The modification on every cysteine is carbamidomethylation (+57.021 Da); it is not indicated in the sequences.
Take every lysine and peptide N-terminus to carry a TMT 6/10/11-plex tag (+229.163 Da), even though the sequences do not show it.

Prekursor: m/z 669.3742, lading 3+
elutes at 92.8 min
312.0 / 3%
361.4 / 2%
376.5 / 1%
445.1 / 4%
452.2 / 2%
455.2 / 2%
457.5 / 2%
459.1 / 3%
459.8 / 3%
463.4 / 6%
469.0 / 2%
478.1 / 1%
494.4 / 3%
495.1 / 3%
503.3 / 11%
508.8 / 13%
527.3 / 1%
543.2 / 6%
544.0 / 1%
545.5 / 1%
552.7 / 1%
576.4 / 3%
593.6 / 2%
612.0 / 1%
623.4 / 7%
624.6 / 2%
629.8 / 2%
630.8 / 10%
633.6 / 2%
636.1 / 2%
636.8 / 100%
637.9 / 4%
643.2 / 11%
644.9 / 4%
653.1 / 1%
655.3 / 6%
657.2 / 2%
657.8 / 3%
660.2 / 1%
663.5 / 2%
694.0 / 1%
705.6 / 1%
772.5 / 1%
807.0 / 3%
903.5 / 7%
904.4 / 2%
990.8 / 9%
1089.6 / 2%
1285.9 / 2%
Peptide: RAPS[Phospho]PVVSPTELSK
Certainty: 99%
Modified residues: phosphorylation on S4
Molecular formula: C80[13C]8H151N20[15N]2O28P
Cleavages seen: 6 of 13
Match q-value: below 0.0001
Protein match: SH3 and multiple ankyrin repeat domains protein 2 (Shank2, Q80Z38)
Residues: 1331-1344
Protein's organism: Mus musculus
Precursor neutral mass: 2005.101 Da
Ions assigned:
| m/z | ion |
|---|---|
| 636.8 | prec-H3PO4^3+ |
| 508.8 | b7^2+ |
| 643.2 | b10-NH3^2+ or y10^2+ |
| 503.3 | b8-H3PO4^2+ |
| 990.8 | y7 |
| 623.4 | b4-H3PO4 |
| 903.5 | y6 |
| 463.4 | y2 |
| 576.4 | y3 |
| 807.0 | b13-H2O^2+ |
| 904.4 | y6 isotope |
| 457.5 | b2 |
| 624.6 | b4-H3PO4 isotope |
| 1285.9 | y10 |

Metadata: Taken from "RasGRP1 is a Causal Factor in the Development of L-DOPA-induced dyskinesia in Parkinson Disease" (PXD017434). The sample derives from Mus musculus. Conditions of this sample: material: striatum; treatment: L-DOPA; extract: phosphopeptide enrichment (Fe-NTA). The digesting enzyme was trypsin. Acquisition: CID on Orbitrap Fusion. Fragments were measured at unit resolution, so match them within 0.5 m/z.